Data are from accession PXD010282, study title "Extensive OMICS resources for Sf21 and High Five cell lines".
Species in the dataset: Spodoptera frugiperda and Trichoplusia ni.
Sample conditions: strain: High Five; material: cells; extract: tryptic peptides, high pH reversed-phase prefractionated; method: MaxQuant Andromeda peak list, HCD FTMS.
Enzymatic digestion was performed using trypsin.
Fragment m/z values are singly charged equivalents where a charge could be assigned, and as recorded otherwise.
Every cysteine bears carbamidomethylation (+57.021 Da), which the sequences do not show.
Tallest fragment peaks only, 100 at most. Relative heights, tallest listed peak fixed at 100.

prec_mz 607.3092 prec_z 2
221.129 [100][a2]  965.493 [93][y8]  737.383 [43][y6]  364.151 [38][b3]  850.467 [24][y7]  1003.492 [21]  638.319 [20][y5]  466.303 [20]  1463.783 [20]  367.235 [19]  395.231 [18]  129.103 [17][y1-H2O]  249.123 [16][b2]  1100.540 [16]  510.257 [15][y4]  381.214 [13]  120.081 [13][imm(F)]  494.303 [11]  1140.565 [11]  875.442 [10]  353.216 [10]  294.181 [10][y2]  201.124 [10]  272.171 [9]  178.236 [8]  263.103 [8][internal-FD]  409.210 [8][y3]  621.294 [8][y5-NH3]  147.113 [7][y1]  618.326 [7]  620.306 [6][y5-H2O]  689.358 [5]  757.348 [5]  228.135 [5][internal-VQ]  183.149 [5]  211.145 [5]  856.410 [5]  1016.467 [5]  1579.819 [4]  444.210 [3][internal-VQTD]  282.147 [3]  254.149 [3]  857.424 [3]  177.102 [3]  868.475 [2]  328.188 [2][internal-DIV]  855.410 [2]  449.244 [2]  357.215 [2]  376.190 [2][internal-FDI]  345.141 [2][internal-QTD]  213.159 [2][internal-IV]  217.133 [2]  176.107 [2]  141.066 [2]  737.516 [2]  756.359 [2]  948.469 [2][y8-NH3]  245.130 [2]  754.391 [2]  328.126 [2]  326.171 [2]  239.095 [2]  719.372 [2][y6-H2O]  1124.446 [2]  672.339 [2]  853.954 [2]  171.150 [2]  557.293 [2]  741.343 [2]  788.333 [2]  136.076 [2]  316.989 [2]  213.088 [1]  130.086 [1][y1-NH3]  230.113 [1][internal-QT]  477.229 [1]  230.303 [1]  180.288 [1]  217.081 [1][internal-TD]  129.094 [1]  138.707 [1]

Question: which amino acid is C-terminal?
Lysine (K)

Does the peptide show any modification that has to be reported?
No.

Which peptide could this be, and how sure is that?
1. TFDIVQTDFK | 99%